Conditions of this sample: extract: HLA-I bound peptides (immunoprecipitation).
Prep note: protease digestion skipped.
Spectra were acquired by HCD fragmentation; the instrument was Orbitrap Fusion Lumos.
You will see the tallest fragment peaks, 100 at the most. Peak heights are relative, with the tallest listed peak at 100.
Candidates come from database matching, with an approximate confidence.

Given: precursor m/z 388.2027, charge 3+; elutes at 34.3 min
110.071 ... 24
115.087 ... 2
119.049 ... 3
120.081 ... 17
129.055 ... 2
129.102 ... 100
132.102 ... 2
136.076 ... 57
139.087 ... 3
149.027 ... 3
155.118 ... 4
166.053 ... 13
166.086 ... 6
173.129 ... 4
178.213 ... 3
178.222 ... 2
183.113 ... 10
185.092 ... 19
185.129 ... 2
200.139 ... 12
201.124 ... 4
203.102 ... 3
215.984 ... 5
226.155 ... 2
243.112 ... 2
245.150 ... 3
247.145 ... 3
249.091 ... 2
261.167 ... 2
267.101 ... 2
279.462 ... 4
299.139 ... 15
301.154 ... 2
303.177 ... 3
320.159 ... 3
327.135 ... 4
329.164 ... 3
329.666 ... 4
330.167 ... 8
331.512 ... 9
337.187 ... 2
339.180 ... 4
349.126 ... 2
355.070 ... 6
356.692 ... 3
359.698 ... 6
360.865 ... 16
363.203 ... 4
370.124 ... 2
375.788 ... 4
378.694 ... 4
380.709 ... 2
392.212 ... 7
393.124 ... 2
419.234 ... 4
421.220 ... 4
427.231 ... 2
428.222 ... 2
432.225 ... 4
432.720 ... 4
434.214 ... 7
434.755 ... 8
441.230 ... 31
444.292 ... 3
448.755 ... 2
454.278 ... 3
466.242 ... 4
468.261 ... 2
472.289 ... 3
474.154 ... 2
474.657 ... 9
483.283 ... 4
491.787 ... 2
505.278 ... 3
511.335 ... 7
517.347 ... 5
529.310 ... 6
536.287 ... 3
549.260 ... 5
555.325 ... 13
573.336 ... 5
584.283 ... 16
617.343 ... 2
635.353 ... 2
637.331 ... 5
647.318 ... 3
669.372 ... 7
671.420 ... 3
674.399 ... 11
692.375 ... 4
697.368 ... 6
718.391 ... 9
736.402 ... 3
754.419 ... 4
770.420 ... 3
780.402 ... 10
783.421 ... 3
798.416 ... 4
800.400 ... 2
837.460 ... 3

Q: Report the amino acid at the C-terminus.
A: Methionine, symbol M.

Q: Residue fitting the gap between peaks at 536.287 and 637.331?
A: Spacing 101.044 -> threonine (T), residue mass 101.048.

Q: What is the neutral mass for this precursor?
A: Neutral mass: 1161.586 Da; formula: (m/z − 1.00728) × 3.

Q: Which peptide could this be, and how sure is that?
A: AKYYTRITM(+15.99) (99%)

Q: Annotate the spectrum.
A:
immonium Y	136.076
y1	166.053
b2-17	183.113
b2	200.139
y2-64	203.102
y2-18	249.091
y2	267.101
b3	363.203
b6^2	392.212
b7^2	448.755
y4-64	472.289
y4	536.287
y5-64	573.336
y5	637.331
y6-64	736.402
b6	783.421
y6	800.400